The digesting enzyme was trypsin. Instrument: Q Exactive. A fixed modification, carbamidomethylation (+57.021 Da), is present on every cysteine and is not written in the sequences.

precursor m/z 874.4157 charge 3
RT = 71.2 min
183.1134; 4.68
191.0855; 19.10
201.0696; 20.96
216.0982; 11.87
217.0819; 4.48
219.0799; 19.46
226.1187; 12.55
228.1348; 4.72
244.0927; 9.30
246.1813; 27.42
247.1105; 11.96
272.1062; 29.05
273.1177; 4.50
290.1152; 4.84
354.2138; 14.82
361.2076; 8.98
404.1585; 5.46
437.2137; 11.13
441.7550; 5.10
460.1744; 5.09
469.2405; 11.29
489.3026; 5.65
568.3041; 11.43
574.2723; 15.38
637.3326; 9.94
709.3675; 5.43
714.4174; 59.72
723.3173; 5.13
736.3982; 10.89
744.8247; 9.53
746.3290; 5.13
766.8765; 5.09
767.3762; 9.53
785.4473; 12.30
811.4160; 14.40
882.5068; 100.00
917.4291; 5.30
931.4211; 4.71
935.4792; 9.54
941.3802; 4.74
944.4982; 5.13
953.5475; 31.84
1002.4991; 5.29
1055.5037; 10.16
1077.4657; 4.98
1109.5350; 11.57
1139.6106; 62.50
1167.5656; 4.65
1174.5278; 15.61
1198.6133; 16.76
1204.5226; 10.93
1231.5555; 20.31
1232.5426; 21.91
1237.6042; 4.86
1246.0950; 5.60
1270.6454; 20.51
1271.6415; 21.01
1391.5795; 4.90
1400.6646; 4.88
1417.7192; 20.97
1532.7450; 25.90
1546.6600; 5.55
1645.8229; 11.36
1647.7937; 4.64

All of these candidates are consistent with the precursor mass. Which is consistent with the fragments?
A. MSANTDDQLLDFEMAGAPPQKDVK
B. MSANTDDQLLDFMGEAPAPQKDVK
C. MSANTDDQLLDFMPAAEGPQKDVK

Selected: B, MSANTDDQLLDFMGEAPAPQKDVK. Counting the matched b and y ions gives 17 for A, 20 for B and 16 for C.

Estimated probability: 99%
Peak annotations:
191.0855  a2
201.0696  b2-H2O
216.0982  int. NT
217.0819  int. TD
219.0799  b2
226.1187  int. PQ
244.0927  int. DQ
246.1813  y2
272.1062  b3-H2O
273.1177  int. SAN
290.1152  b3
354.2138  int. PQK
361.2076  y3
404.1585  b4
441.7550  y8²⁺
469.2405  int. PQKD
489.3026  y4
637.3326  int. PAPQKD
709.3675  y13²⁺
714.4174  y6
766.8765  y14²⁺
785.4473  y7
882.5068  y8
935.4792  y17-NH3²⁺
953.5475  y9
1109.5350  y20²⁺
1139.6106  y11
1204.5226  b11
1270.6454  y12
1271.6415  y12 13C
1417.7192  y13
1532.7450  y14
1645.8229  y15